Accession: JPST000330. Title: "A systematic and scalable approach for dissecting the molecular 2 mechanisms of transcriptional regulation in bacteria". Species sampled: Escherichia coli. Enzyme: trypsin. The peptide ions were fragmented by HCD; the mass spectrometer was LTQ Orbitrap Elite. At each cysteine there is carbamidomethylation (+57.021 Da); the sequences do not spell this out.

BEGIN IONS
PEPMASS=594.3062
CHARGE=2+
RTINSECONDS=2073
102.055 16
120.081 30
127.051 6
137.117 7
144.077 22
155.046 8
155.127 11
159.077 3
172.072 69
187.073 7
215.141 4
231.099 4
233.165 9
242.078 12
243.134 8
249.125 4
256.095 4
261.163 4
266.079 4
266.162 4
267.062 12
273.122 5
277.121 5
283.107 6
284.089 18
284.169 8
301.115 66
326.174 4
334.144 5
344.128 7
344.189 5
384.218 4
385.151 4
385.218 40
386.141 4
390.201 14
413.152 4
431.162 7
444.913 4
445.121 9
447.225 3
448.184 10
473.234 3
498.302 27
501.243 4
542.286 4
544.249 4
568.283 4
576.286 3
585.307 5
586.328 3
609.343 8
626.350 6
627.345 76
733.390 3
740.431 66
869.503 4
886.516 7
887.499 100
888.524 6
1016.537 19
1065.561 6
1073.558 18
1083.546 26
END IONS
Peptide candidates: {"NGEFIEITEK[Label:13C(6)15N(2)]": "firm, 99%"}
Modified residues: a heavy SILAC label on K10 | Elemental formula: C46[13C]6H82N10[15N]2O19 | Calculated monoisotopic mass: 1186.5961 Da | Precursor error: +1.5 ppm | Protein's organism: Escherichia coli | Precursor neutral mass: 1186.598 Da
Fragment annotation: 155.13 [y1 +K[Label:13C(6)15N(2)]], 284.17 [y2 +E], 385.22 [y3 +T], 498.30 [y4 +I], 627.35 [y5 +E], 740.43 [y6 +I], 887.50 [y7 +F], 1016.54 [y8 +E], 1073.56 [y9 +G], 172.07 [b2 +NG], 301.12 [b3 +E], 448.18 [b4 +F], 137.12 [y1-18], 266.16 [y2-18], 155.05 [b2-17], 283.11 [b3-18], 284.09 [b3-17], 431.16 [b4-17], 144.08 [a2], 273.12 [a3], 585.31 [p-18^2], 159.08 [internal GE-28], 187.07 [internal GE], 215.14 [internal IT], 231.10 [internal TE], 233.17 [internal FI-28], 243.13 [internal IE], 249.13 [internal EF-28], 261.16 [internal FI], 277.12 [internal EF], 334.14 [internal GEF], 390.20 [internal EFI], 447.23 [internal GEFI], 102.06 [Imm-E], 120.08 [Imm-F]